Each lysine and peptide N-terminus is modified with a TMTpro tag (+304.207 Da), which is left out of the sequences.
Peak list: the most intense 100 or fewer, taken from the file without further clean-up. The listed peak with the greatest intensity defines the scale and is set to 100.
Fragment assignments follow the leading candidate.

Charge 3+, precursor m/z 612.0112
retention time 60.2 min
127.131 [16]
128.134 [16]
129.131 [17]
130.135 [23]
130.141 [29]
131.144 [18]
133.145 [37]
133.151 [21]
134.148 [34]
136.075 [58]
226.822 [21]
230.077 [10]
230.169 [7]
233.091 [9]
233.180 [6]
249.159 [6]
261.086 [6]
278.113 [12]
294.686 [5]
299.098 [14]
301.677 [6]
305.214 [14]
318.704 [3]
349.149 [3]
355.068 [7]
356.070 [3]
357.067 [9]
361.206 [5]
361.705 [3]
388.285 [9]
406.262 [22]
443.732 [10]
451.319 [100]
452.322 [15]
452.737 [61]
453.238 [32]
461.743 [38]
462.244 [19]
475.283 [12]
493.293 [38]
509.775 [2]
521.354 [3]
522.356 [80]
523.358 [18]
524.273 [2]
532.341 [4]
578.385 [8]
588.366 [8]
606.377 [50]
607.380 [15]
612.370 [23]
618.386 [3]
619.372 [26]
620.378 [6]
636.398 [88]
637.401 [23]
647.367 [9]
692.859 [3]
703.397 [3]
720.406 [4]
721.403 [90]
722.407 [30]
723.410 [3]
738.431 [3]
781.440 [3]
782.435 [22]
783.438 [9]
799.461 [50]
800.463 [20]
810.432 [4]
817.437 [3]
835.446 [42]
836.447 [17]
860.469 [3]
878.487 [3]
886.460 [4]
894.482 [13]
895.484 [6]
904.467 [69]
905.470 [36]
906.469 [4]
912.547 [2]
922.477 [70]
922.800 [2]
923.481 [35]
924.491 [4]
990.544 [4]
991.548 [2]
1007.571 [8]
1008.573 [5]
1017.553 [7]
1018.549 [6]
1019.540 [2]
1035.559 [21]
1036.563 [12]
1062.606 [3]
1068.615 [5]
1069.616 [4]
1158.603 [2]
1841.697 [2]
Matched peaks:
| m/z | ion |
|---|---|
| 451.319 | y1 |
| 522.356 | y2 |
| 636.398 | y3 |
| 318.704 | y3^2+ |
| 799.461 | y4 |
| 912.547 | y5 |
| 406.262 | b1 |
| 493.293 | b2 |
| 606.377 | b3 |
| 721.403 | b4 |
| 835.446 | b5 |
| 922.477 | b6 |
| 1035.559 | b7 |
| 618.386 | y3-H2O |
| 619.372 | y3-NH3 |
| 782.435 | y4-NH3 |
| 475.283 | b2-H2O |
| 588.366 | b3-H2O |
| 703.397 | b4-H2O |
| 817.437 | b5-H2O |
| 904.467 | b6-H2O |
| 1017.553 | b7-H2O |
| 578.385 | a3 |
| 894.482 | a6 |
| 1007.571 | a7 |
| 230.077 | int DN |
| 278.113 | int YN |
| 349.149 | int YNA |
| 136.075 | immonium Y |
| 305.214 | intact tag |
| 127.131 | tag reporter |
| 128.134 | tag reporter |
| 129.131 | tag reporter |
| 130.135 | tag reporter |
| 130.141 | tag reporter |
| 131.144 | tag reporter |
| 133.145 | tag reporter |
| 133.151 | tag reporter |
| 134.148 | tag reporter |
| 452.322 | y1 isotope |
| 523.358 | y2 isotope |
| 607.380 | b3 isotope |
| 620.378 | y3-NH3 isotope |
| 637.401 | y3 isotope |
| 722.407 | b4 isotope |
| 723.410 | b4 2nd isotope |
| 783.438 | y4-NH3 isotope |
| 800.463 | y4 isotope |
| 836.447 | b5 isotope |
| 895.484 | a6 isotope |
| 905.470 | b6-H2O isotope |
| 906.469 | b6-H2O 2nd isotope |
| 923.481 | b6 isotope |
| 924.491 | b6 2nd isotope |
| 1008.573 | a7 isotope |
| 1018.549 | b7-H2O isotope |
| 1036.563 | b7 isotope |
Best candidate: TSLDNSLYNAK
Conf.: 99%
Other possibilities: none close
Modifications: only the fixed ones
Elemental formula: C68[13C]14H134N16[15N]4O26
Mass error: -0.6 ppm
Intensity explained: 79%
Bond coverage: 10 of 10
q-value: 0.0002
Protein match: DNA topoisomerase (ATP-hydrolyzing) (top6A, Q6MJB7)
Residues: 42-52

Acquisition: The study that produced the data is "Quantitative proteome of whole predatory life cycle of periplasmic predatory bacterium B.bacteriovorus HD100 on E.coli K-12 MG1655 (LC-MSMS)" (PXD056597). Sample origin: Bdellovibrio bacteriovorus HD100. Conditions of this sample: strain: HD100 and K-12 MG1655; material: cell pellet; genotype: wild type; medium: Ca/HEPES buffer. Proteins were digested with trypsin. The mass spectrometer was Orbitrap Fusion Lumos.